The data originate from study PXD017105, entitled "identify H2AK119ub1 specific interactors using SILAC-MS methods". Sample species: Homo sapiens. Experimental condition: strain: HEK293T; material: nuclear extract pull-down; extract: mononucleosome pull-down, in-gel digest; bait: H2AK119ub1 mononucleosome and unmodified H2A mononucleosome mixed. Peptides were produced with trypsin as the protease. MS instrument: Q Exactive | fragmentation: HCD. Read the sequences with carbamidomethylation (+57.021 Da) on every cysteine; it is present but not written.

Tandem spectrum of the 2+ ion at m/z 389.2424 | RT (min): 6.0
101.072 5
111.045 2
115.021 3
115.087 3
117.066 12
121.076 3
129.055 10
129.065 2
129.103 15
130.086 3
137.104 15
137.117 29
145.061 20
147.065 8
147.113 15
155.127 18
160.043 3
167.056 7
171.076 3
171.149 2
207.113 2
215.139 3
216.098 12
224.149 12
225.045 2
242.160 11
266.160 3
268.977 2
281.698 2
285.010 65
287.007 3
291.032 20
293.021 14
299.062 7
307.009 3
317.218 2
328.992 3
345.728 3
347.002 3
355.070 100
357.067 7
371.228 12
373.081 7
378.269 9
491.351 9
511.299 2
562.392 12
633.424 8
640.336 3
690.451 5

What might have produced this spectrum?
SGAALSK(+8)K(+8)
Conf.: 95%

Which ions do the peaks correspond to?
mz,ion
117.066,a2
137.117,y1-H2O
145.061,b2
155.127,y1
216.098,b3
281.698,y5++
317.218,y6++
345.728,y7++
378.269,y3
491.351,y4
562.392,y5
633.424,y6
690.451,y7

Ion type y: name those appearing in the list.
y1, y3, y4, y5, y6 and y7.

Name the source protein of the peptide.
Poly [ADP-ribose] polymerase 1 (PARP1, P09874), residues 499 to 506.

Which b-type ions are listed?
b2 and b3.